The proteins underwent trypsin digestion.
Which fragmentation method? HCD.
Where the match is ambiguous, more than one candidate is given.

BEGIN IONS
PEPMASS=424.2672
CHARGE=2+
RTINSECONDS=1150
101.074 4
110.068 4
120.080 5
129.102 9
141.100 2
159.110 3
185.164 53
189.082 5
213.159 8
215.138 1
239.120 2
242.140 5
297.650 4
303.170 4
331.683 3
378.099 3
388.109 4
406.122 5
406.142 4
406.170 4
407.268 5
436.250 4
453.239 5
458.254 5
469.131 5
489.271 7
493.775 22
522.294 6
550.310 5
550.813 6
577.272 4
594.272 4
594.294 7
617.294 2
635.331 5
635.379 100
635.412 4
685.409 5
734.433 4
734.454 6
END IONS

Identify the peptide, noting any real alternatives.
IVIDLFK - good

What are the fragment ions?
* 407.27 = y3
* 522.29 = y4
* 635.38 = y5
* 734.45 = y6
* 213.16 = b2
* 129.10 = y1-H2O
* 185.16 = a2
* 489.27 = IDLF internal
* 120.08 = imm(F)

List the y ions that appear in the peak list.
y3, y4, y5 and y6.

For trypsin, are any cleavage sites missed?
Missed cleavages: none.